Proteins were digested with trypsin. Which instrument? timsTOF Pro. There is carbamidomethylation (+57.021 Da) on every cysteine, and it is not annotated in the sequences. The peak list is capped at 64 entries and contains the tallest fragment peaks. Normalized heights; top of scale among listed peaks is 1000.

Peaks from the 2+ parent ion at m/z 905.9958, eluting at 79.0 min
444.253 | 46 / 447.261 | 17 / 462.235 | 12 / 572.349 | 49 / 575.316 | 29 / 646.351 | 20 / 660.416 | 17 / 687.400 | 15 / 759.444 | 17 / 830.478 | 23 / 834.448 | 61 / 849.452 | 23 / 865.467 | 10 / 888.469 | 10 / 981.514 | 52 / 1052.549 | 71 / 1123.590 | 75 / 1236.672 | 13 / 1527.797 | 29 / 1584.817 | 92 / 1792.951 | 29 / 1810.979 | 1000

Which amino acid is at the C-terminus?
R = arginine.

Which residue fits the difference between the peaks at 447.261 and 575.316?
The step is 128.055; glutamine (Q) has residue mass 128.059 and matches it.

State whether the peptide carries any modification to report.
No.

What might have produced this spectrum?
LLGYQLAAFFDKPTAR
Match probability: 0.99
Competing matches: n/a

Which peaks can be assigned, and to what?
- parent, 1810.979
- y14, 1584.817
- y10, 1123.590
- y9, 1052.549
- y7, 834.448
- y8, 981.514
- y5, 572.349
- y4, 444.253
- y13, 1527.797
- b5, 575.316
- b8, 830.478
- y15++, 849.452
- b4, 447.261
- b7, 759.444
- y11, 1236.672
- internal-LGYQ, 462.235

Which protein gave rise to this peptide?
Vitellogenin 2 (LOC109046983, A0A8C1RVD0, Cyprinus carpio), residues 1177 to 1192 (other genes whose proteins hold it: 9).

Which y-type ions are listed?
y4, y5, y7, y8, y9, y10, y11, y13, y14 and y15.

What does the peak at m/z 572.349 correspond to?
m/z 572.349 corresponds to y5, i.e. the last 5 residues (KPTAR), charge 1+.

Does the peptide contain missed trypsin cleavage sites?
Missed cleavages: none.